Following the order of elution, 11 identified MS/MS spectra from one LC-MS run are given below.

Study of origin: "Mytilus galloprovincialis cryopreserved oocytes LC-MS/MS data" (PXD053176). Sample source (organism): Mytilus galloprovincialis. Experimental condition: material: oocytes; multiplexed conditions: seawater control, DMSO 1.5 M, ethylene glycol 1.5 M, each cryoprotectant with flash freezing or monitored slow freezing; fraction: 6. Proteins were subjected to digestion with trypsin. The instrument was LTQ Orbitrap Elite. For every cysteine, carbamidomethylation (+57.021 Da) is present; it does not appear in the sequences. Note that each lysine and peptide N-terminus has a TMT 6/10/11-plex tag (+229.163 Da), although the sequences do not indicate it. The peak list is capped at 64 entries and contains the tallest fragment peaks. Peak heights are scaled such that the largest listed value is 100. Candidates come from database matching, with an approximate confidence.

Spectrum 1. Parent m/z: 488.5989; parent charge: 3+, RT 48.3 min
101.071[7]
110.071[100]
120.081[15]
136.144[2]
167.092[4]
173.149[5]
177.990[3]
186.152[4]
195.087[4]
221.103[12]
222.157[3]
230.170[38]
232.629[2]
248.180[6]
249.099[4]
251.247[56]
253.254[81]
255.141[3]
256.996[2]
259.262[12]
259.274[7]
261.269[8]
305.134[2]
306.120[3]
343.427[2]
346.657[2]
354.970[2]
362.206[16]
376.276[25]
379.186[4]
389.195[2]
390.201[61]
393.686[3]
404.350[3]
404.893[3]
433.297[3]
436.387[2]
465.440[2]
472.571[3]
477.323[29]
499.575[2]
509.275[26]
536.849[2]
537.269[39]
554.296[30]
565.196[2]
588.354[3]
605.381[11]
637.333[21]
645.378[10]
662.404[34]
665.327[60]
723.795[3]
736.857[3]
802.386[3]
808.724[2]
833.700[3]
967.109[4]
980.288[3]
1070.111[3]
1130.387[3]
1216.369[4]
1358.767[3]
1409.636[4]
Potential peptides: {"CFQHGQTK": "99%"}
Elemental formula: C58[13C]8H104N16[15N]2O17S
Explained intensity: 62%
Assignments:
Imm-H: 110.071
b1: 390.201
b3: 665.327
b2: 537.269
whole tag: 230.170
y4: 662.404
y2: 477.323
a2: 509.275
y1: 376.276
a3: 637.333
a1: 362.206
Imm-F: 120.081
y3: 605.381
y4-NH3: 645.378
Imm-Q: 101.071
internal HG: 195.087
internal HG-CO: 167.092
y3-NH3: 588.354
b4: 802.386

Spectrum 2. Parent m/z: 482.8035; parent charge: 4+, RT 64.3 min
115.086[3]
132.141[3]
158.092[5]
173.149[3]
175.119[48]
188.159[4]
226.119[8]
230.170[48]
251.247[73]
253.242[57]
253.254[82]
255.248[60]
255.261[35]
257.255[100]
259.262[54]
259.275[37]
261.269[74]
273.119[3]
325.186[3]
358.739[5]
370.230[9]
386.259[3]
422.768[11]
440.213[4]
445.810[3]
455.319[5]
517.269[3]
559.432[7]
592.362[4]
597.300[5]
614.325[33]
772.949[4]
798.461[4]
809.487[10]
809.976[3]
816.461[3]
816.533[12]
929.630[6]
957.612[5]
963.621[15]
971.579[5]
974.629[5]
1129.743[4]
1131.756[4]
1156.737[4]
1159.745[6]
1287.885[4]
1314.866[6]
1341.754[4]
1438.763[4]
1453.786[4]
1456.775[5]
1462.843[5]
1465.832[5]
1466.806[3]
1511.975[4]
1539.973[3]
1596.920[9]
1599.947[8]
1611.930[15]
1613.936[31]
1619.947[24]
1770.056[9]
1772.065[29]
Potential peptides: {"KEQIKPQVDR": "90%"}
Elemental formula: C77[13C]12H153N20[15N]3O23
Explained intensity: 20%
Assignments:
y1: 175.119
whole tag: 230.170
y5: 614.325
a3: 816.533
b3²⁺: 422.768
a1: 559.432
b5: 1314.866
b2²⁺: 358.739
b4: 957.612
y5-NH3: 597.300
y1-NH3: 158.092
y6: 971.579
a7: 1511.975
y9: 1341.754
b7: 1539.973
y2-NH3: 273.119
y4: 517.269

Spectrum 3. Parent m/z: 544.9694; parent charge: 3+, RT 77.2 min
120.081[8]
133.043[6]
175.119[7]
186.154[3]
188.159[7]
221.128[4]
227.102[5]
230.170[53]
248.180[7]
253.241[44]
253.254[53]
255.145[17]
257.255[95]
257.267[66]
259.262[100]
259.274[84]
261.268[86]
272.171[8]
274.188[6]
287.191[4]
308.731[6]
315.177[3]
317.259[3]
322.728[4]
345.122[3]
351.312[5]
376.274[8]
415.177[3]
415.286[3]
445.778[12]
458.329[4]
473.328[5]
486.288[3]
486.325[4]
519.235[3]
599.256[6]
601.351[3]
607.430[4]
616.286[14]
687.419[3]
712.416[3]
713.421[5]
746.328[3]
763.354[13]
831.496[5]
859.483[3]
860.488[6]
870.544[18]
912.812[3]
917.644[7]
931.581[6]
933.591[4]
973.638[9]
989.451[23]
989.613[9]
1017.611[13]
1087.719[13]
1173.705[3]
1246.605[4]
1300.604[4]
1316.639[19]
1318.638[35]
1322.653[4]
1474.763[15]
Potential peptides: {"GKPEFPSCPR": "90%"}
Elemental formula: C67[13C]8H119N17[15N]2O19S
Explained intensity: 22%
Assignments:
whole tag: 230.170
y8: 989.451
b4: 870.544
y2-NH3: 255.145
y5: 616.286
b5: 1017.611
y6: 763.354
a5: 989.613
Imm-F: 120.081
y2: 272.171
y1: 175.119
Imm-C(cam): 133.043
y5-NH3: 599.256
b2²⁺: 322.728
b1: 287.191
y4: 519.235
y3-NH3: 415.177
y6-NH3: 746.328
b7²⁺: 601.351

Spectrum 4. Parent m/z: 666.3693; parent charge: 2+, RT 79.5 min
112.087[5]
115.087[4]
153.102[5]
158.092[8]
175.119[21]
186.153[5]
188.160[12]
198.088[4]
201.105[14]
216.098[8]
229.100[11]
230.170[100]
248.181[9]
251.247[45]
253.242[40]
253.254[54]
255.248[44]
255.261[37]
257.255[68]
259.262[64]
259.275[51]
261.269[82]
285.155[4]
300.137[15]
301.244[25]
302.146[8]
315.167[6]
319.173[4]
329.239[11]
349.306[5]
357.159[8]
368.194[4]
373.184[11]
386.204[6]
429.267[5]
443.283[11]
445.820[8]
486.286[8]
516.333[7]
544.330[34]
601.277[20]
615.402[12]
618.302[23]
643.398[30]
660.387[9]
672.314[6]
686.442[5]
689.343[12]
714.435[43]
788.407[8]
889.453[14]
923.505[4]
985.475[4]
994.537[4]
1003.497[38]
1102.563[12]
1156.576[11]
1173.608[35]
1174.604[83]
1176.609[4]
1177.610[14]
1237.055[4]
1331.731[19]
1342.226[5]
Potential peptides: {"VNTVAPMAGSR": "99%"}
Elemental formula: C53[13C]4H99N16[15N]O17S
Explained intensity: 40%
Assignments:
whole tag: 230.170
b5: 714.435
y10: 1003.497
b3: 544.330
b4: 643.398
a1: 301.244
y6: 618.302
y1: 175.119
y6-NH3: 601.277
p: 1331.731
internal APM: 300.137
y9: 889.453
y7: 689.343
a4: 615.402
b1: 329.239
y4-NH3: 373.184
b2: 443.283
y1-NH3: 158.092
y3-NH3: 302.146
y8: 788.407
internal AGS: 216.098
internal PMAG: 357.159
a3: 516.333
y7-NH3: 672.314
internal NTVA: 386.204
internal NTV: 315.167
a5: 686.442
Imm-R-NH3: 112.087
internal AGS-H2O: 198.088
y3: 319.173

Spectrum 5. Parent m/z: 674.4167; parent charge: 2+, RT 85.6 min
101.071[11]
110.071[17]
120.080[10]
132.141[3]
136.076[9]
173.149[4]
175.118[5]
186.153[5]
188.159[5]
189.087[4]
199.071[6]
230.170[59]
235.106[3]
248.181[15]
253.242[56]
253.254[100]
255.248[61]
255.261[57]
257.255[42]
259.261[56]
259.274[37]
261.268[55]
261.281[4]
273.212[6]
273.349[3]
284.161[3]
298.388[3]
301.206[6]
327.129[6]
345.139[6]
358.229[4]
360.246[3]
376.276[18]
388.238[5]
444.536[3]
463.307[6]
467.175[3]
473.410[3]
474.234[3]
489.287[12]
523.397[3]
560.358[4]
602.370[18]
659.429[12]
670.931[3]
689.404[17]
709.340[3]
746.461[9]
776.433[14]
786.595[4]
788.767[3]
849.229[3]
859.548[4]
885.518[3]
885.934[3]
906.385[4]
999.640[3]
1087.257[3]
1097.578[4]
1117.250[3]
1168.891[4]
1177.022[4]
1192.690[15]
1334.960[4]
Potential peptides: {"ASTLSPVSK": "90%"}
Elemental formula: C54[13C]8H108N12[15N]2O18
Explained intensity: 21%
Assignments:
whole tag: 230.170
b4: 602.370
y1: 376.276
b5: 689.404
b3: 489.287
y4: 659.429
y5: 746.461
y2: 463.307
b1: 301.206
a1: 273.212
b2: 388.238
y6: 859.548
b7: 885.518
a2: 360.246

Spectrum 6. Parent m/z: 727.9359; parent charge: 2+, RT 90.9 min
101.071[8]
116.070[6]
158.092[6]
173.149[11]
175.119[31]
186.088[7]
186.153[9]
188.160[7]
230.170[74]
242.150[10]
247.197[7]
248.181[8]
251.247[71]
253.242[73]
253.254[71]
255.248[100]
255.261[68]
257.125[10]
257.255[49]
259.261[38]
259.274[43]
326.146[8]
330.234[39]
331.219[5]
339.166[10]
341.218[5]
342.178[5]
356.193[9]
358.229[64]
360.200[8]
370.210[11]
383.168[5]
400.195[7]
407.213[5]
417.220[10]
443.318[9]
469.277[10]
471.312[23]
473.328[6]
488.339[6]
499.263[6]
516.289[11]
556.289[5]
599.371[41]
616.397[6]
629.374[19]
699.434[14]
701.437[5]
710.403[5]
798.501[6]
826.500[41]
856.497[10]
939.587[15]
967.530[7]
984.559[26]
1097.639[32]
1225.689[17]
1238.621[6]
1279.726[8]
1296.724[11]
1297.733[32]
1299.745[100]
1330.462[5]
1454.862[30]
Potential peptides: {"QIQQVIVGGQR": "99%"}
Elemental formula: C60[13C]4H112N19[15N]O18
Explained intensity: 40%
Assignments:
whole tag: 230.170
b1: 358.229
b5: 826.500
b3: 599.371
a1: 330.234
y10: 1097.639
y1: 175.119
p: 1454.862
y9: 984.559
b2: 471.312
y6: 629.374
b6: 939.587
y5: 516.289
internal IQQ: 370.210
internal IQQV: 469.277
y4: 417.220
y8: 856.497
internal QQV: 356.193
a2: 443.318
Imm-Q: 101.071
y3: 360.200
y4-NH3: 400.195
y9-NH3: 967.530
a5: 798.501
y1-NH3: 158.092
y5-NH3: 499.263
b4-NH3: 710.403
internal VGGQ: 342.178
internal QVI: 341.218

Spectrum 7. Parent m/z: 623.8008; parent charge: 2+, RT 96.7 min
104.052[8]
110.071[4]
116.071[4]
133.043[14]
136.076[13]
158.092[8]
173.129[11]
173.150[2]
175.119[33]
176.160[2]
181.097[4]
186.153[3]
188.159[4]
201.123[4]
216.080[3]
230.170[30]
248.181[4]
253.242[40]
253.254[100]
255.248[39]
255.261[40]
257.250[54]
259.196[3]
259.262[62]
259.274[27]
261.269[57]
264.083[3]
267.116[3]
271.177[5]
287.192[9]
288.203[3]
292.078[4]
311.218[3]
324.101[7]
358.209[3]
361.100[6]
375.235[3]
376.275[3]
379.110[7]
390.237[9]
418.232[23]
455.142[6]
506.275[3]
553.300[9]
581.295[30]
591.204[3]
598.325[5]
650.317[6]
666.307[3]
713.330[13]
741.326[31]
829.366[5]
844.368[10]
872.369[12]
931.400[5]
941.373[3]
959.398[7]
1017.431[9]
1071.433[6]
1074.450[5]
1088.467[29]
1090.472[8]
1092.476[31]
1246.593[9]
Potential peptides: {"GMYCMSIR": "99%"}
Elemental formula: C49[13C]4H88N13[15N]O14S3
Explained intensity: 35%
Assignments:
y1: 175.119
b4: 741.326
b3: 581.295
whole tag: 230.170
b2: 418.232
Imm-C(cam): 133.043
a4: 713.330
Imm-Y: 136.076
b5: 872.369
a5: 844.368
p: 1246.593
b1: 287.192
a2: 390.237
a3: 553.300
Imm-M: 104.052
y1-NH3: 158.092
b6: 959.398
internal CMS: 379.110
internal CMS-H2O: 361.100
internal MYC: 455.142
y2-NH3: 271.177
a6: 931.400
y6: 829.366
y5: 666.307
y4: 506.275
a1: 259.196
y3: 375.235
y3-NH3: 358.209
y2: 288.203

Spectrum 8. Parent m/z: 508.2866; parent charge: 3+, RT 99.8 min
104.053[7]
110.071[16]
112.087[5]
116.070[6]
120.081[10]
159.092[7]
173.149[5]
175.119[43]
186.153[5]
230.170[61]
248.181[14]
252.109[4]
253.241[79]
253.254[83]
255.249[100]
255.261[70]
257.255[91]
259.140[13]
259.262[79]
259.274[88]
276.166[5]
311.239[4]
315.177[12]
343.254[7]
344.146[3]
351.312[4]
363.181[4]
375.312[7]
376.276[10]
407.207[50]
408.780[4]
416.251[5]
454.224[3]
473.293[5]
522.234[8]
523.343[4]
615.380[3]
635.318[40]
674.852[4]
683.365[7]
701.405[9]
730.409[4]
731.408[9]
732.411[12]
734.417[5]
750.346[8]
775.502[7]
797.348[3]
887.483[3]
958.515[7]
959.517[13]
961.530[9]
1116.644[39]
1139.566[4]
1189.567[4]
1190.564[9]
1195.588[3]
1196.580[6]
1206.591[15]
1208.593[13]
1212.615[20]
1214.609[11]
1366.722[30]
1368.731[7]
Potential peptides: {"WKDIDMTR": "99%"}
Elemental formula: C62[13C]8H113N15[15N]2O18S
Explained intensity: 24%
Assignments:
whole tag: 230.170
y3: 407.207
y1: 175.119
y5: 635.318
b5: 1116.644
y2-NH3: 259.140
y4: 522.234
y6: 750.346
Imm-M: 104.053
Imm-W: 159.092
Imm-R-NH3: 112.087
b1: 416.251
y2: 276.166

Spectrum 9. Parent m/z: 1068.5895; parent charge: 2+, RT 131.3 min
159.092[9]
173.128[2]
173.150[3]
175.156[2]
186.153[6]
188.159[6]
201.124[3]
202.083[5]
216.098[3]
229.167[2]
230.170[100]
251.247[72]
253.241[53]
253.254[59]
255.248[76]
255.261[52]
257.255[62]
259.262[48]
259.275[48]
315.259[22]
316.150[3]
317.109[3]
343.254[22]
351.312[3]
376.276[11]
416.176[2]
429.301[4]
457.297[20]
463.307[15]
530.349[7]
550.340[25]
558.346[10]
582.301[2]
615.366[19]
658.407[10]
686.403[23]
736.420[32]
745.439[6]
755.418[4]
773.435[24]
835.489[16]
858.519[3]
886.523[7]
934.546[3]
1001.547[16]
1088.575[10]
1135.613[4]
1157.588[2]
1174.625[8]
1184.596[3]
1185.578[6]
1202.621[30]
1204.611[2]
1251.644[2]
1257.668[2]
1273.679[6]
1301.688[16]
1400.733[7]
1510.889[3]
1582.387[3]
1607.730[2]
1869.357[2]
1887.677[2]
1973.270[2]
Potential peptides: {"LNTGASIDSNVVWSSK": "99%"}
Elemental formula: C88[13C]8H156N22[15N]2O30
Explained intensity: 46%
Assignments:
whole tag: 230.170
y4: 736.420
b10: 1202.621
y3: 550.340
b6: 773.435
b5: 686.403
a1: 315.259
b1: 343.254
b2: 457.297
b4: 615.366
b11: 1301.688
b8: 1001.547
y5: 835.489
y2: 463.307
y1: 376.276
b9: 1088.575
b3: 558.346
a5: 658.407
Imm-W: 159.092
a10: 1174.625
a3: 530.349
b7: 886.523
a6: 745.439
b6-H2O: 755.418
a2: 429.301
internal DSN: 317.109
a7: 858.519
internal GAS: 216.098
internal SID: 316.150
internal DSNV: 416.176

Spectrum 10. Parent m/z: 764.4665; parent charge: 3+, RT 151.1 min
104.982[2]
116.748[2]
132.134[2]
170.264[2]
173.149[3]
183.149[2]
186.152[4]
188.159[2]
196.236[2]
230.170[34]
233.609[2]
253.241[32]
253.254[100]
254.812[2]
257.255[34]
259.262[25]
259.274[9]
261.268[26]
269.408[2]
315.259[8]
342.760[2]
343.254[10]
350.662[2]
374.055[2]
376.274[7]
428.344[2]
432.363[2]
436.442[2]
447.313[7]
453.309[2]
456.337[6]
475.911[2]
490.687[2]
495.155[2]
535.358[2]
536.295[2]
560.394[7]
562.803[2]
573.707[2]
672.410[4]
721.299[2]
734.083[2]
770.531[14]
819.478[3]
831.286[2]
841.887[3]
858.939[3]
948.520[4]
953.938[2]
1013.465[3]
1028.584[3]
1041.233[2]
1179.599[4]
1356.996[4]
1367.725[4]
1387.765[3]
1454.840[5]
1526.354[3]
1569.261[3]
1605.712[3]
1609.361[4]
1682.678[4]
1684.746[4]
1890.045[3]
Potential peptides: {"LLSEFESKEPLIAK": "99%"}
Elemental formula: C98[13C]12H182N19[15N]3O29
Explained intensity: 24%
Assignments:
whole tag: 230.170
y5: 770.531
b1: 343.254
a1: 315.259
y2: 447.313
y1: 376.274
y3: 560.394
b2: 456.337
b6: 948.520
b4: 672.410
b5: 819.478
a2: 428.344

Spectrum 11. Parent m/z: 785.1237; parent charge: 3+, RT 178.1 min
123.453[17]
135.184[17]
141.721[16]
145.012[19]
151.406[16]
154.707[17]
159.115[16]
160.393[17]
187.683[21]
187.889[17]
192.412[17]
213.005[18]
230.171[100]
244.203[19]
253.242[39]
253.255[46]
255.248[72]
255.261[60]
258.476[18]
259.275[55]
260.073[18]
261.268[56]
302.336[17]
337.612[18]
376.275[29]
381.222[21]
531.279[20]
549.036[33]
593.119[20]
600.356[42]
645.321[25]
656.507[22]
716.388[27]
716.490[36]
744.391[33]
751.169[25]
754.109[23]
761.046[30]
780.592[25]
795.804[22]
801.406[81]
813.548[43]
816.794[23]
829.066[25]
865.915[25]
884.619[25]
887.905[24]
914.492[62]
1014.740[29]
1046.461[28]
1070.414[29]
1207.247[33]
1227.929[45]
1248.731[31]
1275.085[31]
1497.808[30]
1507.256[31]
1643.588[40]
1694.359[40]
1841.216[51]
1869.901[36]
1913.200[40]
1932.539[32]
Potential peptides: {"WDNVGLLIEPSSPLQVK": "99%"}
Elemental formula: C103[13C]8H179N23[15N]2O30
Explained intensity: 22%
Assignments:
whole tag: 230.171
b5: 801.406
b6: 914.492
y5: 813.548
y4: 716.490
b4: 744.391
y1: 376.275
b3: 645.321
b2: 531.279